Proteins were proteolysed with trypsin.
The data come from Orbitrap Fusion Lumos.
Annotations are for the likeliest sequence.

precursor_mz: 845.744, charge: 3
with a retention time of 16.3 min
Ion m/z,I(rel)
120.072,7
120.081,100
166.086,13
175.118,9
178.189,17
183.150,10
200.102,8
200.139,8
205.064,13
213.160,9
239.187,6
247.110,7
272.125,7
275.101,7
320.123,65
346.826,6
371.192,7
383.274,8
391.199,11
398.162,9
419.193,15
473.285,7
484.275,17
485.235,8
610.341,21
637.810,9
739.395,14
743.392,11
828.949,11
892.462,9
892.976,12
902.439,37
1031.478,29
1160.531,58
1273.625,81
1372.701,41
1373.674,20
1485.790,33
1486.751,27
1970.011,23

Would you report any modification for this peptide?
Yes, the peptide is modified: oxidation on M5.

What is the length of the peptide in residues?
23 amino acid residues.

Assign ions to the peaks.
120.081 immonium F, 1273.625 y10+, 320.123 b3+, 1160.531 y9+, 1372.701 y11+, 902.439 y7+, 1485.790 y12+, 1031.478 y8+, 1486.751 b15-H2O+, 1970.011 y18+, 610.341 y5+, 419.193 b4+, 739.395 y6+, 205.064 M[Oxidation]G internal, 743.392 y12++, 391.199 a4+, 175.118 y1+, 892.462 y16++, 213.160 VL internal, 200.102 GAA internal, 473.285 y4+, 247.110 VM[Oxidation] internal

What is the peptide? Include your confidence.
  DGFVM[Oxidation]GEGAAVLVLEEYEHAVQR: firm, 99%

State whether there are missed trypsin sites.
There are none.